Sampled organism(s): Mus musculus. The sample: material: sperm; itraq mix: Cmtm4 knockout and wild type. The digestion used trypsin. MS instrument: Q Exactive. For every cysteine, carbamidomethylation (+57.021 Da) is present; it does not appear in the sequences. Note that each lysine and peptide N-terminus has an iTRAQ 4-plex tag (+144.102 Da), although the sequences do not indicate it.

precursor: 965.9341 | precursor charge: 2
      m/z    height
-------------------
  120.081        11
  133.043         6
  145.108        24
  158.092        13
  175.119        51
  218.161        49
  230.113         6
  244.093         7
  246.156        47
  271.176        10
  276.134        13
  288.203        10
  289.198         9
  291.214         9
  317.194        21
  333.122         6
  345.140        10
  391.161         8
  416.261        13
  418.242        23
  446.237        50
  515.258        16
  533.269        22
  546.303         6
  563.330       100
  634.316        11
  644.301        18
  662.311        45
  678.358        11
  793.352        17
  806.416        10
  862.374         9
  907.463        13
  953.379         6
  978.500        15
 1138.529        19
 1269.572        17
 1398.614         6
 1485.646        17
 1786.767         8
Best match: TAESEMCATQDFQLR
Posterior probability: 0.90
Calculated mass: 1929.8682 Da
Intensity explained: 97%
Backbone bonds with an ion: 14 of 14
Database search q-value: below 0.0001
Source protein: Mitochondria-eating protein (Spata18, Q0P557)
Organism: Mus musculus
Measured neutral mass: 1929.854 Da
Residues whose order the peaks leave open: none
Marked peaks: imm. F = 120.081, imm. C(cam) = 133.043, cleaved tag = 145.108, y1-NH3 = 158.092, y1 = 175.119, a1 = 218.161, TQ internal = 230.113, QD internal = 244.093, b1 = 246.156, y2-NH3 = 271.176, FQ internal = 276.134, y2 = 288.203, a2 = 289.198, b2 = 317.194, CAT internal = 333.122, TQD internal = 345.140, QDF internal = 391.161, y3 = 416.261, a3 = 418.242, b3 = 446.237, b4-H2O = 515.258, b4 = 533.269, y4-NH3 = 546.303, y4 = 563.330, a5 = 634.316, b5-H2O = 644.301, b5 = 662.311, y5 = 678.358, b6 = 793.352, y6 = 806.416, y7 = 907.463, b7 = 953.379, y8 = 978.500, y9 = 1138.529, y10 = 1269.572, y11 = 1398.614, y12 = 1485.646